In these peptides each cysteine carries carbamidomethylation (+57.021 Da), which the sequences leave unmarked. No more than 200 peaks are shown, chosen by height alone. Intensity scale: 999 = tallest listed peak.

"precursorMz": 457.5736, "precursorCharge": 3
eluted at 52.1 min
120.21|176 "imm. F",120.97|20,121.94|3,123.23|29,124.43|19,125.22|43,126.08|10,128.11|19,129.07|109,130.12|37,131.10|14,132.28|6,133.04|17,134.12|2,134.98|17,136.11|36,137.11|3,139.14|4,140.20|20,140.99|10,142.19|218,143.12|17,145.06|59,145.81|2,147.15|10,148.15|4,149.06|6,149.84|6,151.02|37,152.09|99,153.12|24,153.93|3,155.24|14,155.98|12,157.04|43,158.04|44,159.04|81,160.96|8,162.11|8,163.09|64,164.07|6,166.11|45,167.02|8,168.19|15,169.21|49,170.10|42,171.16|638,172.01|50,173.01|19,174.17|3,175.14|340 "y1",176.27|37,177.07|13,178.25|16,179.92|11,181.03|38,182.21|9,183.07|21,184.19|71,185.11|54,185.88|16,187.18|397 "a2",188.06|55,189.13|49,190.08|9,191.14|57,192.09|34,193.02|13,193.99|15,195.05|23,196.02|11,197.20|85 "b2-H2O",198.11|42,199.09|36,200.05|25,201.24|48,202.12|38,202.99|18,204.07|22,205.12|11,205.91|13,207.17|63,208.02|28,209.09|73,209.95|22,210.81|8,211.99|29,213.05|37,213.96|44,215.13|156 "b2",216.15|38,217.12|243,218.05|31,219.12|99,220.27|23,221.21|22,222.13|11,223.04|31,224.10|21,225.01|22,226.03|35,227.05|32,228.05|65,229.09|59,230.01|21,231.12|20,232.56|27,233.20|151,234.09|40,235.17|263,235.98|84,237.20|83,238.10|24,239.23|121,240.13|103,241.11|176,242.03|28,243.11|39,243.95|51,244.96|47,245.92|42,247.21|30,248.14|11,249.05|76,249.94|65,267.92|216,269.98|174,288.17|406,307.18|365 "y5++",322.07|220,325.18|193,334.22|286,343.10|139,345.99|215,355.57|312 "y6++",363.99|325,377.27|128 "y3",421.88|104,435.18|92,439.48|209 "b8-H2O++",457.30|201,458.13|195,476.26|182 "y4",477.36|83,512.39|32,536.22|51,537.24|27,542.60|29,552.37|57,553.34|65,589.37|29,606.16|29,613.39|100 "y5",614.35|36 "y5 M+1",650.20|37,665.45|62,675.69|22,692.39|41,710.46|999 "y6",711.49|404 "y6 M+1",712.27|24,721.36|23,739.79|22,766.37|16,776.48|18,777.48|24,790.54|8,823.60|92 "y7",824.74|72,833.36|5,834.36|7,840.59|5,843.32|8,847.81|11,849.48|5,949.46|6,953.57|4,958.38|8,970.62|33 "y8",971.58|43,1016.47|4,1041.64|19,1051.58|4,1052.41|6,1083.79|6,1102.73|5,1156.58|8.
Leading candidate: LTDAFIPHVSDR
Probability: 0.99
PTMs: none
Calculated mass: 1369.6990 Da
Bond coverage: 8 of 11
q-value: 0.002
Protein's organism: Fusarium oxysporum
Stretches of unproven order: L1-T2, D3-A4, S10-D11

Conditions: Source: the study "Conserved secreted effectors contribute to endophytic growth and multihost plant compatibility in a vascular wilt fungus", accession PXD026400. Sample organism: Fusarium oxysporum f. sp. lycopersici 4287. The study looks for fungal effectors (Early Root Compatibility effectors) that Fusarium oxysporum secretes during early growth on host and non-host plant roots. Secreted proteins were profiled by LC-MS/MS from apoplastic fluid of infected tomato roots or from fungal culture filtrate. Only one run, likely a culture filtrate sample, is included here. The sample: strain: 4287; extract: secreted proteins, 3 kDa cutoff concentrate, in-gel trypsin digest. Protein cleavage by trypsin. Data were collected on LTQ Orbitrap Elite. MS2 resolution: low (0.5 m/z tolerance).